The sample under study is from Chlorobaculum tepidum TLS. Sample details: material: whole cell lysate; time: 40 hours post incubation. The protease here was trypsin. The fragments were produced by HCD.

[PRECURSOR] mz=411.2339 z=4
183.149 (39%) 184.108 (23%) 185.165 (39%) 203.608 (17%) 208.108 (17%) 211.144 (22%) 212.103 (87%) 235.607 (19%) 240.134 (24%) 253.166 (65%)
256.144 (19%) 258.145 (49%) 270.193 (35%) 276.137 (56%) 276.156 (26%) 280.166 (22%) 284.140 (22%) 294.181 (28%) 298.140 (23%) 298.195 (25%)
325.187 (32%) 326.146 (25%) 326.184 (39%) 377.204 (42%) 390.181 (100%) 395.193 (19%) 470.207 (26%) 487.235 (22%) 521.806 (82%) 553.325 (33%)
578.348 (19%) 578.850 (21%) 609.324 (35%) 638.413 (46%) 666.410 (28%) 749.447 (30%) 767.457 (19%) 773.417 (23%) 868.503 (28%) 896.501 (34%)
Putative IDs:
#1 M(+15.99)KNPLLRPWLTEK (99%)
Calculated monoisotopic mass: 1640.9072 Da; Precursor error: -0.4 ppm; Cleavages seen: 7 of 12; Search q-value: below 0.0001; Organism: Chlorobaculum tepidum; Precursor neutral mass: 1640.906 Da
Labelled peaks: 276.156 = y2, 377.204 = y3, 773.417 = y6, 521.806 = y8(2+), 578.348 = y9(2+), 276.137 = b2, 390.181 = b3, 487.235 = b4, 258.145 = y2-H2O, 326.184 = b3-CH4SO, 470.207 = b4-NH3, 235.607 = b4-NH3(2+), 325.187 = internal-NPL, 553.325 = internal-LRPW, 578.850 = y9(2+)+i